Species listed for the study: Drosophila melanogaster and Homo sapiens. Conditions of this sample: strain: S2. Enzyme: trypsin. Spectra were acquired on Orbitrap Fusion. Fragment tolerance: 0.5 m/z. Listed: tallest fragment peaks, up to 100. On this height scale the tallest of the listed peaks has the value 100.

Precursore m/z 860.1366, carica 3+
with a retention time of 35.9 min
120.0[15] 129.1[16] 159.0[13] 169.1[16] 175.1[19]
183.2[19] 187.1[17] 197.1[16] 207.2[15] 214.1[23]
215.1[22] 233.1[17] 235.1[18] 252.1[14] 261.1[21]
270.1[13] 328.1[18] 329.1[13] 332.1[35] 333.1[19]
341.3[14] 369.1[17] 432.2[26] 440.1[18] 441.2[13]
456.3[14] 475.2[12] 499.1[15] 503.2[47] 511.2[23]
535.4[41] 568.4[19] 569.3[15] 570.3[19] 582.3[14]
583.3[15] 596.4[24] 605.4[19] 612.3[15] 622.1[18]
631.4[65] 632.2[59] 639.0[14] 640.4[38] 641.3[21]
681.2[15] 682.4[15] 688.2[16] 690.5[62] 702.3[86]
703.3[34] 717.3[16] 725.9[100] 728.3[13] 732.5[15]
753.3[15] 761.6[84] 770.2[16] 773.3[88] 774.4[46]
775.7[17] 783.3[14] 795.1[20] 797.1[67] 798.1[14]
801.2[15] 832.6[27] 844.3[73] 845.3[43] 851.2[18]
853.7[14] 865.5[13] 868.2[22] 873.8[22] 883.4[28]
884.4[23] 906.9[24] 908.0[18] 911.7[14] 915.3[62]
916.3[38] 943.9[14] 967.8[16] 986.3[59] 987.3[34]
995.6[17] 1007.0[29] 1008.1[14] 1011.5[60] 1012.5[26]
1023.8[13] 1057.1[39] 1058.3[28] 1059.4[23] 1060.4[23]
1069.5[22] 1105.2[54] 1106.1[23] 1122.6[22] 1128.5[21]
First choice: LTGNLASLIQPTAVAAAAAAAAQAQER
P(correct): 0.99
PTMs: none
Calculated mass: 2577.3875 Da
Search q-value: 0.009
Source protein: Precursor RNA processing 3, isoform A (Prp3, Q9VW52)
Position in protein: 139-165
Protein's organism: Drosophila melanogaster
Assignments:
- y1, 175.1
- a2, 187.1
- b2-H2O, 197.1
- y3, 432.2
- b5, 499.1
- y4, 503.2
- b6, 570.3
- y5, 631.4
- b14++, 690.5
- y6, 702.3
- y6 isotope, 703.3
- b15++, 725.9
- b16++, 761.6
- b8, 770.2
- y7, 773.3
- y7 isotope, 774.4
- b17++, 797.1
- b18++, 832.6
- y8, 844.3
- y8 isotope, 845.3
- b9-H2O, 865.5
- b19++, 868.2
- b9, 883.4
- y9, 915.3
- y9 isotope, 916.3
- y10, 986.3
- y10 isotope, 987.3
- b10, 1011.5
- b10 isotope, 1012.5
- y12, 1128.5